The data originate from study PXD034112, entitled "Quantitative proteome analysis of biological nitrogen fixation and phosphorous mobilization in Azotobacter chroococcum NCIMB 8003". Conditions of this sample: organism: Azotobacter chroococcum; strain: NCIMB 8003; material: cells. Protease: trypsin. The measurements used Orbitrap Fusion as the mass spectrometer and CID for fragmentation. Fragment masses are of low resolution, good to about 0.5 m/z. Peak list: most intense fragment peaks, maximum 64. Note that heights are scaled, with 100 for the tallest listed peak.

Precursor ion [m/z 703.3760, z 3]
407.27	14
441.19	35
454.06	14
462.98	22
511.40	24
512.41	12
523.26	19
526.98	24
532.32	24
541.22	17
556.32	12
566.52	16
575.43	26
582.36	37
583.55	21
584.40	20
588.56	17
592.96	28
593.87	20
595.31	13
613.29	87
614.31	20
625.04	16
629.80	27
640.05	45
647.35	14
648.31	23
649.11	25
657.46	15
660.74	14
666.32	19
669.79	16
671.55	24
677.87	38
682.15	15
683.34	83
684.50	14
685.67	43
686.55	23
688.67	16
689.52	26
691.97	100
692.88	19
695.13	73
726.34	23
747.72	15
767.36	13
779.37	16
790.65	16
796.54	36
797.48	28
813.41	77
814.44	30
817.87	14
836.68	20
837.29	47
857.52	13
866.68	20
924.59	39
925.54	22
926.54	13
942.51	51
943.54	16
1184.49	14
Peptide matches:
  QRLLATLQNQESLGDHER, 99%
Mass error: +13.8 ppm
Share of listed intensity explained: 40%
Stretches of unproven order: Q1-L4, T6-L7, N9-Q10, H16-R18
Assignments: y3 = 441.19, y4 = 556.32, y5 = 613.29, y6 = 726.34, y7 = 813.41, y7²⁺ = 407.27, y8 = 942.51, y10 = 1184.49, y10²⁺ = 592.96, b4 = 511.40, b5 = 582.36, b7 = 796.54, b8 = 924.59, b8²⁺ = 462.98, b12²⁺ = 691.97, y5-H2O = 595.31, y5 M+1 = 614.31, y7 M+1 = 814.44, b8 M+1 = 925.54, y8 M+1 = 943.54